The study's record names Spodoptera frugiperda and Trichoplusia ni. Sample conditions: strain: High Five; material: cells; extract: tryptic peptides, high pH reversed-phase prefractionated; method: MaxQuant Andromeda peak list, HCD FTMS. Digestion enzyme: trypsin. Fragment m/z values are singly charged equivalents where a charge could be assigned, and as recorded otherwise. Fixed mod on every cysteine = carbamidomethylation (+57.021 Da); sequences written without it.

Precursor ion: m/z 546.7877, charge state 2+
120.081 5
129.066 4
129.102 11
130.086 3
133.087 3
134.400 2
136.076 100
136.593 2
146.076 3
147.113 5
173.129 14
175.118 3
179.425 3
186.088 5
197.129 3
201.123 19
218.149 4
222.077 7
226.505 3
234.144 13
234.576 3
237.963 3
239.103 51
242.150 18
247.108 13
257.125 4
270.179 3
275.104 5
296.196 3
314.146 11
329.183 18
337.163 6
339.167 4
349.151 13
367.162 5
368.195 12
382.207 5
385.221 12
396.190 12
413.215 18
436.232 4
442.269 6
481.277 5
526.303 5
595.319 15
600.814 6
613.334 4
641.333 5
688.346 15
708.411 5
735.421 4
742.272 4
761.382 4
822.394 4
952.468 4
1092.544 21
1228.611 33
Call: AGQGVISLQYG, probability 0.99
Error: -0.3 ppm
Bonds covered: 8 of 10
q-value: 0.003
Precursor neutral mass: 1091.561 Da
Termini: one end was not made by the enzyme
Residues the ladder does not order: A1-G2, Y10-G11
Peak annotations: y2 at 239.103, y3 at 367.162, b2 at 129.066, b3 at 257.125, b4 at 314.146, b5 at 413.215, b6 at 526.303, b7 at 613.334, y3-H2O at 349.151, b5-NH3 at 396.190, b7-H2O at 595.319, b8-H2O at 708.411, a5 at 385.221, int(IS-CO) at 173.129, int(GQ) at 186.088, int(IS) at 201.123, int(LQ) at 242.150, int(SLQ) at 329.183, int(ISLQ) at 442.269, immonium Y at 136.076